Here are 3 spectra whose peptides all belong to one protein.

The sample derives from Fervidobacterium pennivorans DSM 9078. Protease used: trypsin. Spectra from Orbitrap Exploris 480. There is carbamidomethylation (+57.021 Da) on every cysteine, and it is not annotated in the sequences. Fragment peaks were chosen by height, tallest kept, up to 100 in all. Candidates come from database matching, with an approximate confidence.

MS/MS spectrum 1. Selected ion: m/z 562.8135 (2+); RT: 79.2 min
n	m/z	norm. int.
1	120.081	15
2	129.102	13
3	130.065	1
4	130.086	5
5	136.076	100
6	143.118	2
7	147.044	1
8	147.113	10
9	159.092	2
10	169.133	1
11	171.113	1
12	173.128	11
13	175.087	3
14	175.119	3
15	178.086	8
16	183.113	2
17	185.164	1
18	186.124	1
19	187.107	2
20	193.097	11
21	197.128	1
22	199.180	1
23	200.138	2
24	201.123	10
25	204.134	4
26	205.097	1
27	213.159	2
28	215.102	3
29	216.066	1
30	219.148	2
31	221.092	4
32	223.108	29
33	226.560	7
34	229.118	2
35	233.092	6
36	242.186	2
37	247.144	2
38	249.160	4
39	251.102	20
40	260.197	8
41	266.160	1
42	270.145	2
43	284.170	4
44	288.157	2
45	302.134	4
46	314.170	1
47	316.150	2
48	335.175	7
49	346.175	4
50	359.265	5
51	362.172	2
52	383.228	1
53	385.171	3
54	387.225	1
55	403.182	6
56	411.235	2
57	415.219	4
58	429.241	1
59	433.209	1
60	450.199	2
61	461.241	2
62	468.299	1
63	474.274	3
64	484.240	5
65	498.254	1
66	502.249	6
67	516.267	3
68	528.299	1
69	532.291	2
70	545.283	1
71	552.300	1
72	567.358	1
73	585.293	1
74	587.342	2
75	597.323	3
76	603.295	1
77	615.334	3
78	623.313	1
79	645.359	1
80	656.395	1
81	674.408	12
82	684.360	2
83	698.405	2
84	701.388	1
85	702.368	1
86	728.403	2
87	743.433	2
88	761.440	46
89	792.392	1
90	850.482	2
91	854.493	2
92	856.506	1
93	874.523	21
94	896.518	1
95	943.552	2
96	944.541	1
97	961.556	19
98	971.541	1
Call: YSISLSDVLK (near certain)
Marked peaks: 147.113 y1; 260.197 y2; 359.265 y3; 674.408 y6; 761.440 y7; 874.523 y8; 961.556 y9; 251.102 b2; 129.102 y1-18; 130.086 y1-17; 242.186 y2-18; 656.395 y6-18; 743.433 y7-18; 856.506 y8-18; 943.552 y9-18; 233.092 b2-18; 346.175 b3-18; 433.209 b4-18; 223.108 a2; 173.128 internal SI-28; 183.113 internal SI-18; 185.164 internal VL-28; 187.107 internal DV-28; 201.123 internal SI; 213.159 internal VL; 215.102 internal DV; 270.145 internal SIS-18; 288.157 internal SIS; 302.134 internal SDV; 316.150 internal LSD; 403.182 internal SLSD; 415.219 internal LSDV; 136.076 immonium Y

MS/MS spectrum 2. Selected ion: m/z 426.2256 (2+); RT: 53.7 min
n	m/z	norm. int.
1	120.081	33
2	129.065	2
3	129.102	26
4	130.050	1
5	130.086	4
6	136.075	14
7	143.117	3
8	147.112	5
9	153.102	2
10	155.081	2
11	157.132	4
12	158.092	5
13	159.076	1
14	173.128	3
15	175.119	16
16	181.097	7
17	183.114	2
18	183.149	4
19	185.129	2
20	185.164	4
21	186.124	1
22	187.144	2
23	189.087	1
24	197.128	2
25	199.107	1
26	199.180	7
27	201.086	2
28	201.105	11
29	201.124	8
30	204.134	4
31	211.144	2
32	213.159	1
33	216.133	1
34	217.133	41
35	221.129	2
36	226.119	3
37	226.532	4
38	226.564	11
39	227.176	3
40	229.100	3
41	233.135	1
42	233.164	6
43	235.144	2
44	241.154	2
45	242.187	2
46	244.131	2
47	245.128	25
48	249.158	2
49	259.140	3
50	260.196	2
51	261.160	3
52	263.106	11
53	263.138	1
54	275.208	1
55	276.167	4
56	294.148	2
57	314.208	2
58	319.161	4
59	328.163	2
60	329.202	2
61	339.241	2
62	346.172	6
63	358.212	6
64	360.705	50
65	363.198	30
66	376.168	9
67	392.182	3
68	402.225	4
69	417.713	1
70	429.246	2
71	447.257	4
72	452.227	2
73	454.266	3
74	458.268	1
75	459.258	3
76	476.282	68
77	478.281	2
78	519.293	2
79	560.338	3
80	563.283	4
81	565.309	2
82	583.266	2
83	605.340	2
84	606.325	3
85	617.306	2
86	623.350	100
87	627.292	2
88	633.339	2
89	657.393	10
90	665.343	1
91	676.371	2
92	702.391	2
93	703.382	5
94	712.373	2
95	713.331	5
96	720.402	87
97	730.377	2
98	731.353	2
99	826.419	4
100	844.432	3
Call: MPFLSTR (near certain)
Marked peaks: 175.119 y1; 276.167 y2; 363.198 y3; 476.282 y4; 623.350 y5; 720.402 y6; 360.705 y6^2; 229.100 b2; 376.168 b3; 158.092 y1-17; 259.140 y2-17; 346.172 y3-17; 458.268 y4-18; 459.258 y4-17; 605.340 y5-18; 606.325 y5-17; 702.391 y6-18; 703.382 y6-17; 201.105 a2; 417.713 precursor-17^2; 173.128 internal LS-28; 183.114 internal LS-18; 189.087 internal ST; 201.124 internal LS; 217.133 internal PF-28; 233.164 internal FL-28; 245.128 internal PF; 261.160 internal FL; 358.212 internal PFL; 120.081 immonium F

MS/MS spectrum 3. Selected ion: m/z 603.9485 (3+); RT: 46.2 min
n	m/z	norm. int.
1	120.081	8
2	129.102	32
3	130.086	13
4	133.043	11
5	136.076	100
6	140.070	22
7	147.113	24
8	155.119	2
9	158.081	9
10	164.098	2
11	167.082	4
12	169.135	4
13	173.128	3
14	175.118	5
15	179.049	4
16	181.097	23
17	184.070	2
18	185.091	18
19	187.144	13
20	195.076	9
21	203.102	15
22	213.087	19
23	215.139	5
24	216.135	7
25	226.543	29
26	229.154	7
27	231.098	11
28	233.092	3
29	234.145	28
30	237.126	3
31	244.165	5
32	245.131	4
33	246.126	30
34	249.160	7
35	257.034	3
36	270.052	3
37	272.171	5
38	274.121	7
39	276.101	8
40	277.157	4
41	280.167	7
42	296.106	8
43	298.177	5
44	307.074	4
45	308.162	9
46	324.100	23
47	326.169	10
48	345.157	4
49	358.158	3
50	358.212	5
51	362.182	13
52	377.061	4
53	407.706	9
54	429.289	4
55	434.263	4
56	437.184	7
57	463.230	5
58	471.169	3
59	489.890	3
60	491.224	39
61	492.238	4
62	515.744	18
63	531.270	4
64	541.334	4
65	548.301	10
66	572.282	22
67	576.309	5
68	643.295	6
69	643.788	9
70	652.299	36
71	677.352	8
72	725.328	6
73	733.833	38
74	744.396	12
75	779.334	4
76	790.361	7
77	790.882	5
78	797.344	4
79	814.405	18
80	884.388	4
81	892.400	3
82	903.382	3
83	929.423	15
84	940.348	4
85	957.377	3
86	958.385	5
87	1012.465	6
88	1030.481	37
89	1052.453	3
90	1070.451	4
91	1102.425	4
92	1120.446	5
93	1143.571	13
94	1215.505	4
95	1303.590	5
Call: ETIYCITDHENSLSK (near certain)
Marked peaks: 147.113 y1; 234.145 y2; 434.263 y4; 548.301 y5; 677.352 y6; 814.405 y7; 407.706 y7^2; 929.423 y8; 1030.481 y9; 515.744 y9^2; 1143.571 y10; 572.282 y10^2; 1303.590 y11; 652.299 y11^2; 733.833 y12^2; 790.361 y13^2; 231.098 b2; 129.102 y1-18; 130.086 y1-17; 216.135 y2-18; 531.270 y5-17; 1012.465 y9-18; 643.295 y11-18^2; 643.788 y11-17^2; 725.328 y12-17^2; 213.087 b2-18; 326.169 b3-18; 203.102 a2; 187.144 internal TI-28; 215.139 internal TI; 246.126 internal CI-28; 249.160 internal IY-28; 274.121 internal CI; 277.157 internal IY; 296.106 internal YC-28; 324.100 internal YC; 437.184 internal IYC; 133.043 immonium C(cam); 136.076 immonium Y

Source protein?
Glycosyl transferase (Ferpe_0112, H9U9T0).

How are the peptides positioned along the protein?
ETIYCITDHENSLSK (206-220), YSISLSDVLK (268-277), MPFLSTR (287-293).

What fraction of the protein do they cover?
Coverage 10% (32/307 residues).